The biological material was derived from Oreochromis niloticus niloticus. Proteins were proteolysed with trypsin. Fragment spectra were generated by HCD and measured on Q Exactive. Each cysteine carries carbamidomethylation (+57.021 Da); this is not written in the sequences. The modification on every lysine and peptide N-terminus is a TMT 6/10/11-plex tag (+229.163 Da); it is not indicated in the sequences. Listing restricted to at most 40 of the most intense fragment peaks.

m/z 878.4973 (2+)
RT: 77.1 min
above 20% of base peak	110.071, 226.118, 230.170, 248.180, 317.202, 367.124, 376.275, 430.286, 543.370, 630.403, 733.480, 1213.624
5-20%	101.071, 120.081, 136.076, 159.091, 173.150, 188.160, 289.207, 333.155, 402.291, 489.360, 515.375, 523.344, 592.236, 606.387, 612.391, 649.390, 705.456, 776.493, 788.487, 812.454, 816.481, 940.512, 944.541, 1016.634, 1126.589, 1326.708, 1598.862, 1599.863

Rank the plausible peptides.
SLISWQYCLK [firm]

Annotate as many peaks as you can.
101.071 Imm-Q, 136.076 Imm-Y, 159.091 Imm-W, 230.170 whole tag, 289.207 a1, 317.202 b1, 376.275 y1, 402.291 a2, 430.286 b2, 489.360 y2, 515.375 a3, 543.370 b3, 612.391 b4-H2O, 630.403 b4, 649.390 y3, 788.487 a5, 812.454 y4, 816.481 b5, 940.512 y5, 944.541 b6, 1126.589 y6, 1213.624 y7, 1326.708 y8

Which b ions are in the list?
b1, b2, b3, b4, b5 and b6.

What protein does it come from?
Desmoplakin a (DSP, I3JTG4), residues 550 to 559.